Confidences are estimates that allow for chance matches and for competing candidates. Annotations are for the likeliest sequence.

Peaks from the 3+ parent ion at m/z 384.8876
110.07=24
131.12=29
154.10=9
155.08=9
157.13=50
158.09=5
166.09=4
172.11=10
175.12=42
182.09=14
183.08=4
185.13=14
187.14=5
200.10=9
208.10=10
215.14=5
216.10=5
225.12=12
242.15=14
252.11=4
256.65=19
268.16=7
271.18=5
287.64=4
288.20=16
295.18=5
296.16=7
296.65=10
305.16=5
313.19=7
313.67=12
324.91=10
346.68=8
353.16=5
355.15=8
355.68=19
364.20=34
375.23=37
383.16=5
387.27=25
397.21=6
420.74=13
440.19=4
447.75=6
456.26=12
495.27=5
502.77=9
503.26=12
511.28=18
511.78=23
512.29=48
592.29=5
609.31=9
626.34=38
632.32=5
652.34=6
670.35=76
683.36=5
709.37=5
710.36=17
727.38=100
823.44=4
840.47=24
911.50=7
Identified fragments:
175.12  y1 +R
288.20  y2 +I
375.23  y3 +S
512.29  y4 +H
256.65  y4^2
626.34  y5 +N
313.67  y5^2
727.38  y6 +T
364.20  y6^2
840.47  y7 +I
420.74  y7^2
911.50  y8 +A
456.26  y8^2
242.15  b2 +IQ
313.19  b3 +A
158.09  y1-NH3
271.18  y2-NH3
495.27  y4-NH3
609.31  y5-NH3
305.16  y5-NH3^2
709.37  y6-H2O
710.36  y6-NH3
355.68  y6-NH3^2
823.44  y7-NH3
447.75  y8-NH3^2
511.28  y9-H2O^2
511.78  y9-NH3^2
225.12  b2-NH3
295.18  b3-H2O
296.16  b3-NH3
157.13  internal-AI-CO
172.11  internal-QA-CO
185.13  internal-AI
187.14  internal-IT-CO
200.10  internal-QA
215.14  internal-IT
216.10  internal-TN
252.11  internal-NH
353.16  internal-TNH
440.19  internal-TNHS
110.07  imm(H)
Possible sequences:
  IQAITNHSIR - 99%
Modifications: none; Chemical formula: C49H85N17O15; Explained intensity: 71%; Measured neutral mass: 1151.641 Da; Order taken from the database: I1-Q2

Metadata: The fragments were produced by HCD. These are synthetic peptides, not a digest.